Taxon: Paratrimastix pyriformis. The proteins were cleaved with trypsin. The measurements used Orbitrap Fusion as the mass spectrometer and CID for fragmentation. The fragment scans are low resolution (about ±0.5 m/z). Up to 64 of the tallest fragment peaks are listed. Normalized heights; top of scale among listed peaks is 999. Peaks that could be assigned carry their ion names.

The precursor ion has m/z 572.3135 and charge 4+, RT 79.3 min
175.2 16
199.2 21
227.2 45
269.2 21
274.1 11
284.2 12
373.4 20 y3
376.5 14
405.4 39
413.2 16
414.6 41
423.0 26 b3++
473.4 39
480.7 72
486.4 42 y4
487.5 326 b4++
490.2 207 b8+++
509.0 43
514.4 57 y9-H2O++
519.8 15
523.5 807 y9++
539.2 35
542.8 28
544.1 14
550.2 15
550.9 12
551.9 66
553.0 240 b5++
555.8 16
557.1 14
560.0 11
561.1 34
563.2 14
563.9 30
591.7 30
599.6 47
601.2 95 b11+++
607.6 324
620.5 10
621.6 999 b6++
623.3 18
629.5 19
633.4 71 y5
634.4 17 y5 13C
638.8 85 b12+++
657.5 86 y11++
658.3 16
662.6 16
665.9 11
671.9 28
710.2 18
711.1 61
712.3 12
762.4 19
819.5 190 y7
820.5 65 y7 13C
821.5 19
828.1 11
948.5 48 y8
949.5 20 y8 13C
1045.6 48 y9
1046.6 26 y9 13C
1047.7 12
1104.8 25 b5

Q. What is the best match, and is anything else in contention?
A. (+229.16)-K(+229.16)QEEMHPEGEFLVVR
Estimated probability: 99%

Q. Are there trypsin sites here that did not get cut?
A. The peptide has 1, after K1.

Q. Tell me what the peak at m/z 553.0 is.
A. The peak at m/z 553.0 belongs to b5++, i.e. the first 5 residues (KQEEM), charge 2+.

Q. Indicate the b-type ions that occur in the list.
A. b3, b4, b5, b6, b8, b11 and b12.